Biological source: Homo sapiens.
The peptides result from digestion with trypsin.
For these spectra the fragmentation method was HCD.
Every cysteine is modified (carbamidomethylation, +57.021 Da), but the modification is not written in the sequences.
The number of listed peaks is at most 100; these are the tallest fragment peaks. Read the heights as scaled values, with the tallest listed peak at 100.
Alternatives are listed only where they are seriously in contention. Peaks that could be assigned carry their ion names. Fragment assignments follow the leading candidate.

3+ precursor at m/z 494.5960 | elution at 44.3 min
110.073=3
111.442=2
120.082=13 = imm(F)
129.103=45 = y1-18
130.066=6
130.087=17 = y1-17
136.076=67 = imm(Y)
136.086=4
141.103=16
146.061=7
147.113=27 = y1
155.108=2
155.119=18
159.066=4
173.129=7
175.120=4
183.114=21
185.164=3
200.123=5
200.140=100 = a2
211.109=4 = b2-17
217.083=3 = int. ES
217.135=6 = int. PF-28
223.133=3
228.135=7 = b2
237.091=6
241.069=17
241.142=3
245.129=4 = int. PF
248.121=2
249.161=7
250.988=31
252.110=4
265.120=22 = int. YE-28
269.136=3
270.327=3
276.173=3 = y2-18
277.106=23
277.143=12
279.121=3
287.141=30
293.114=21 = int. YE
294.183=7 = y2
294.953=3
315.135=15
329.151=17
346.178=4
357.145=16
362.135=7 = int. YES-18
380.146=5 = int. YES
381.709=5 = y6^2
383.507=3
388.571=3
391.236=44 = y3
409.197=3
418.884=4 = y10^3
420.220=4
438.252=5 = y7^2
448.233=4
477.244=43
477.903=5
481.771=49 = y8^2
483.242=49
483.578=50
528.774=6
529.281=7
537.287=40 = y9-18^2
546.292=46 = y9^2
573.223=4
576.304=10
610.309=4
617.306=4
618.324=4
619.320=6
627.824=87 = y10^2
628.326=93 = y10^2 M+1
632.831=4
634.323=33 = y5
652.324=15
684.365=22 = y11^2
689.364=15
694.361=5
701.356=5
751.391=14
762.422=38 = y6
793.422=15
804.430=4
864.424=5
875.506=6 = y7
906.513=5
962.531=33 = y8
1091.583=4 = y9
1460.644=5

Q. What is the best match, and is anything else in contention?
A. NLYESIKNEPFK
ID confidence: secure